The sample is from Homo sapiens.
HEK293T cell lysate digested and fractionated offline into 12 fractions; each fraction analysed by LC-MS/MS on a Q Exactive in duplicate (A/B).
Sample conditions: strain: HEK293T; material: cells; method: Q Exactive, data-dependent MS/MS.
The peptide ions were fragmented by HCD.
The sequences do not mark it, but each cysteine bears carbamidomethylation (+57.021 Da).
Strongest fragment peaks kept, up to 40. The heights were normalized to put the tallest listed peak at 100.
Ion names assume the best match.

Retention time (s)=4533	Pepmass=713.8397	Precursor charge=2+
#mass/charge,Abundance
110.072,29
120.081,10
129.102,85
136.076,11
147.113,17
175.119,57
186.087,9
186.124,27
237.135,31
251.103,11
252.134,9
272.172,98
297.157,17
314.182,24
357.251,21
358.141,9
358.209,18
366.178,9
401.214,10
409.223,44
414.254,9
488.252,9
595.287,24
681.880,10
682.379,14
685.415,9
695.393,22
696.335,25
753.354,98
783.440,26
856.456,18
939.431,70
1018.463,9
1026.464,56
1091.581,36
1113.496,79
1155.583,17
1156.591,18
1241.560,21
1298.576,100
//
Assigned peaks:
1298.576	y12
753.354	y7
1113.496	y10
939.431	y8
175.119	y1
1026.464	y9
409.223	y3
186.124	b2
696.335	y6
595.287	y5
314.182	b3
1241.560	y11
297.157	b3-NH3
401.214	b4
120.081	immonium F
1018.463	b10
488.252	b5
186.087	internal-GQ
366.178	b7²⁺
Hits:
1) KGQSSWGTGESFR (very high, 99%)
Theoretical neutral mass: 1425.6637 Da
Precursor mass error: +0.8 ppm
Cleavages seen: 10 of 12
Source protein: Lamin-B2 (LMNB2, Q03252)
Species: Homo sapiens